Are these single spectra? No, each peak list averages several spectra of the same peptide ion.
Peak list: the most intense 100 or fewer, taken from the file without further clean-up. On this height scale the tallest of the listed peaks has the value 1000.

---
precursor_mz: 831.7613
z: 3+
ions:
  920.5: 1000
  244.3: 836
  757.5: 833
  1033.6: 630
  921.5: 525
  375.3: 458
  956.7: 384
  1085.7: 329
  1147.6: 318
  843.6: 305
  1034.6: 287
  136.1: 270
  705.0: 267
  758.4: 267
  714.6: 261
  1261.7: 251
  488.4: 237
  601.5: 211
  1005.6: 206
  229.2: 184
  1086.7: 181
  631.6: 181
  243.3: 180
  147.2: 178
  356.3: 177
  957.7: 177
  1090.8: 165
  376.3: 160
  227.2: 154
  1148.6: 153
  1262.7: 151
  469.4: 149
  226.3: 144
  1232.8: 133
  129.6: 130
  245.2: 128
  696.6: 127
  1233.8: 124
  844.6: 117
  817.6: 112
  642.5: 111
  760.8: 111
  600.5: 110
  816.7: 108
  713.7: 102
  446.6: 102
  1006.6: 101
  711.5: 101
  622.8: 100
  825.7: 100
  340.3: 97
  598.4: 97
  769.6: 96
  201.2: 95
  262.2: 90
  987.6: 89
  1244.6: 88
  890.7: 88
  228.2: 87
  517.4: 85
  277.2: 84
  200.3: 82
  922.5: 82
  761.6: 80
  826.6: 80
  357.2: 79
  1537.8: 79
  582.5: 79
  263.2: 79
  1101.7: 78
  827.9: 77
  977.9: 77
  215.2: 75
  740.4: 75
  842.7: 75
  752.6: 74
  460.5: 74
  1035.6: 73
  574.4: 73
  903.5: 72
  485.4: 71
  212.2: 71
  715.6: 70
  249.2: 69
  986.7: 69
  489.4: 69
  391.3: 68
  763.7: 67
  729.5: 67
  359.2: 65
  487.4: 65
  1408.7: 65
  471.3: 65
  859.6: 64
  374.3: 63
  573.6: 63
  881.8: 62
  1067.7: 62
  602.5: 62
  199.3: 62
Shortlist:
1. NLREEDYINNFELELLLMPK: secure, 99%
Formula: C112H177N27O35S; Matched intensity: 71%; Bonds covered: 15 of 19; Residues whose order the peaks leave open: N1-E5
Fragment annotation: 147.2 [y1], 244.3 [y2], 375.3 [y3], 488.4 [y4], 601.5 [y5], 714.6 [y6], 843.6 [y7], 956.7 [y8], 1085.7 [y9], 1232.8 [y10], 642.5 [b5], 757.5 [b6], 920.5 [b7], 1033.6 [b8], 517.4 [b8(2+)], 1147.6 [b9], 574.4 [b9(2+)], 1261.7 [b10], 631.6 [b10(2+)], 1408.7 [b11], 705.0 [b11(2+)], 1537.8 [b12], 769.6 [b12(2+)], 890.7 [b14(2+)], 226.3 [y2-H2O], 227.2 [y2-NH3], 471.3 [y4-NH3], 1067.7 [y9-H2O], 740.4 [b6-NH3], 903.5 [b7-NH3], 1244.6 [b10-NH3], 200.3 [a2], 356.3 [a3], 485.4 [a4], 729.5 [a6], 1005.6 [a8], 136.1 [imm Y], 376.3 [y3 13C], 489.4 [y4 13C], 602.5 [y5 13C], 715.6 [y6 13C], 758.4 [b6 13C], 844.6 [y7 13C], 921.5 [b7 13C], 957.7 [y8 13C], 1034.6 [b8 13C], 1086.7 [y9 13C], 1148.6 [b9 13C], 1233.8 [y10 13C], 1262.7 [b10 13C]

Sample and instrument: The origin of the sample is Zea mays. The fragments were produced by HCD. Fragments were measured at unit resolution, so match them within 0.5 m/z.